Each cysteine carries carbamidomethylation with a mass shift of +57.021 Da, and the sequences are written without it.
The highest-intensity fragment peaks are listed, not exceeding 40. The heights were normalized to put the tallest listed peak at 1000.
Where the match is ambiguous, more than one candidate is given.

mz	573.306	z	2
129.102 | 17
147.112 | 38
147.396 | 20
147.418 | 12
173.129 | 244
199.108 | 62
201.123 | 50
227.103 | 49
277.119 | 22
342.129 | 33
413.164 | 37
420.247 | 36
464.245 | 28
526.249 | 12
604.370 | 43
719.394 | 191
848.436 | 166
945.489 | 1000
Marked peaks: {"y1 +K": 147.112, "y4 +SSV": 420.247, "y6 +AI": 604.370, "y7 +D": 719.394, "y8 +E": 848.436, "y9 +P": 945.489, "b2 +SL": 201.123, "y1-H2O": 129.102, "y9-H2O^2+": 464.245, "a2": 173.129, "internal PE-CO": 199.108, "internal PE": 227.103, "internal PED": 342.129, "internal PEDA": 413.164, "internal PEDAI": 526.249}
Match: SLPEDAISSVK, 99%
Mods: none
Molecular formula: C49H84N12O19
Intensity explained: 97%
Bonds covered: 6 of 10
Species: Trichoplusia ni
Neutral mass: 1144.597 Da
Residues the ladder does not order: S1-L2, A6-I7, S8-V10

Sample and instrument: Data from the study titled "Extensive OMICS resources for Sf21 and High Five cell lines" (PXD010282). The study's record names Spodoptera frugiperda and Trichoplusia ni. The proteins underwent trypsin digestion. Processing: isotope clusters collapsed and converted to charge 1; other peaks left as measured.